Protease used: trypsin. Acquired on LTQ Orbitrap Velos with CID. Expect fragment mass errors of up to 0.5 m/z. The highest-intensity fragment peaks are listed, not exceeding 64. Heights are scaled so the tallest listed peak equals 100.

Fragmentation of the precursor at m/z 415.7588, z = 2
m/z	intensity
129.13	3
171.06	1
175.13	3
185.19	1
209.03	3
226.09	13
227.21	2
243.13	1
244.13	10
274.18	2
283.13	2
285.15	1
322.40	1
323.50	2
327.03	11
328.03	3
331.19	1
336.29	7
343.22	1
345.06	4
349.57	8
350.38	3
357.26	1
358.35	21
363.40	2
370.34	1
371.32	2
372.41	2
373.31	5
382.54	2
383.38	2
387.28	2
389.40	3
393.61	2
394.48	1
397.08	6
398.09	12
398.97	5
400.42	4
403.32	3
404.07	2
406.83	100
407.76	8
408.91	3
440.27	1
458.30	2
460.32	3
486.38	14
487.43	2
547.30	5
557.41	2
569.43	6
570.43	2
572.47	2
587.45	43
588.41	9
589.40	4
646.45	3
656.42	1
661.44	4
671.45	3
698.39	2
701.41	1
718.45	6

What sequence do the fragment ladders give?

Charge 2+ and m/z 415.7588 put the neutral mass of the precursor at 829.503 Da.

Reading from the C-terminal end, the y series starts at water plus a proton (19.018):
y1 175.13: +156.11 = R
y2 274.18: +99.05 = V
y3 373.31: +99.13 = V
y4 486.38: +113.07 = L/I
y5 587.45: +101.07 = T
Final y -> MH+: 243.06 = possibly D + K/Q, or E + N, or G + W, or R + S (order not shown)

These steps get as far as <243.06>TLVVR, leaving the gaps open. Mass does not tell L from I, so L stands for either.

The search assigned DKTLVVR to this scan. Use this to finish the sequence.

DK accounts for the 243.06 gap (calc. 243.122).
Calculated mass 829.502 Da; observed 829.503 Da.

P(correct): 99%
Peak annotations: 175.13 (y1), 274.18 (y2), 373.31 (y3), 486.38 (y4), 587.45 (y5), 358.35 (y6++), 244.13 (b2), 569.43 (y5-H2O), 226.09 (b2-H2O), 406.83 (parent-H2O++), 487.43 (y4 isotope), 588.41 (y5 isotope)